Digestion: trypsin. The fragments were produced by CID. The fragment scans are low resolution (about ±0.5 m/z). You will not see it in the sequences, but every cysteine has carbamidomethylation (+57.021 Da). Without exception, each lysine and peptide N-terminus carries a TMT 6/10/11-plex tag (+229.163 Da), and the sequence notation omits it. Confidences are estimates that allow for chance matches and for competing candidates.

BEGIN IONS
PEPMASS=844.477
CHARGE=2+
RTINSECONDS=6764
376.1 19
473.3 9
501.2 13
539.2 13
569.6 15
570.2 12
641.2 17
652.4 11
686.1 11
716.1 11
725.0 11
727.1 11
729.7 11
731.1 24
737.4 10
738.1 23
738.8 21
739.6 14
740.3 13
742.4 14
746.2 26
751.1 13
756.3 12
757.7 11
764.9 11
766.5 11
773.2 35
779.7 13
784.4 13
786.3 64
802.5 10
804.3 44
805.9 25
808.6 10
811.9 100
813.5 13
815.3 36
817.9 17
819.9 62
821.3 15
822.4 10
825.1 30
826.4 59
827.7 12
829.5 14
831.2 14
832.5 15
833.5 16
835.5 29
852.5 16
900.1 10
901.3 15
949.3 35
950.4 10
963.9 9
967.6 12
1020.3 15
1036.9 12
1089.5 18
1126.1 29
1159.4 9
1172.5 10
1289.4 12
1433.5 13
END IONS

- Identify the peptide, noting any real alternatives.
  ATVS[Phospho]APSLLYK
Estimated confidence: 0.95
Lower-ranked matches: none close

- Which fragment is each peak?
  376.1 (y1) | 539.2 (y2) | 652.4 (y3) | 852.5 (y5) | 949.3 (y6) | 1020.3 (y7) | 501.2 (b3) | 1089.5 (y8-H3PO4) | 570.2 (b4-H3PO4) | 641.2 (b5-H3PO4) | 473.3 (a3) | 950.4 (y6 isotope)